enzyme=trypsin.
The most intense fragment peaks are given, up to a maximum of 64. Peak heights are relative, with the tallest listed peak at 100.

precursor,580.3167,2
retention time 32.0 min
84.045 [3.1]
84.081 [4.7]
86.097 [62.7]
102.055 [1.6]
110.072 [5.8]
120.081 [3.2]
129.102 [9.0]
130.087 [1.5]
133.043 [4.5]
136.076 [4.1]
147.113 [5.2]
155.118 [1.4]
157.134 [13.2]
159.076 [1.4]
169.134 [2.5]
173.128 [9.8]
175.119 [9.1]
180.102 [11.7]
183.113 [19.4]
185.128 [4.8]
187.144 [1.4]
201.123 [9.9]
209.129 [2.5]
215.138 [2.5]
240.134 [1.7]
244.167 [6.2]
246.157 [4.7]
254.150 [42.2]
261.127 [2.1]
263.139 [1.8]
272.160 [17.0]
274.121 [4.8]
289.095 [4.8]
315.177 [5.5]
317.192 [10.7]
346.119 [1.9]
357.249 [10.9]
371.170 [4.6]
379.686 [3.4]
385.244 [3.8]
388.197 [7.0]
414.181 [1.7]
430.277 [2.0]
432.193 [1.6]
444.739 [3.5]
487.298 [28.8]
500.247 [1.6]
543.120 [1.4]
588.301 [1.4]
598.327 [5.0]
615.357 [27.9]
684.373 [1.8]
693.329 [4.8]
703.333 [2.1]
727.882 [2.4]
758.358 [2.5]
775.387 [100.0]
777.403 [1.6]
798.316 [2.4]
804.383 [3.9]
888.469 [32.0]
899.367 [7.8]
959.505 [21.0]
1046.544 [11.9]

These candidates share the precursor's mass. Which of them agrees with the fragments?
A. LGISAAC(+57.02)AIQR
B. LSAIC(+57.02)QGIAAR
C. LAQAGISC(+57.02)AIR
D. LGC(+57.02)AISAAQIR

Pick B, LSAIC(+57.02)QGIAAR. Totals of matched b and y ions: 3 for A, 15 for B, 3 for C and 3 for D.

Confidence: firm
What each peak is: [(775.387, "y(7)"), (86.097, "Imm-L/I"), (254.150, "b(3)-H2O"), (888.469, "y(8)"), (487.298, "y(5)"), (615.357, "y(6)"), (959.505, "y(9)"), (183.113, "b(2)-H2O"), (272.160, "b(3)"), (157.134, "internal-AI-CO"), (1046.544, "y(10)"), (357.249, "a(4)"), (317.192, "y(3)"), (201.123, "b(2)"), (173.128, "a(2)"), (175.119, "y(1)"), (388.197, "y(7)(2+)"), (244.167, "a(3)"), (598.327, "y(6)-NH3"), (289.095, "internal-C(+57.02)Q"), (185.128, "internal-AI"), (274.121, "internal-IC(+57.02)"), (246.157, "y(2)"), (133.043, "Imm-C(cam)"), (385.244, "b(4)"), (444.739, "y(8)(2+)"), (379.686, "y(7)-NH3(2+)"), (84.045, "Imm-Q-NH3"), (758.358, "y(7)-NH3"), (430.277, "y(4)"), (346.119, "internal-C(+57.02)QG"), (432.193, "internal-SAIC(+57.02)"), (159.076, "internal-SA")]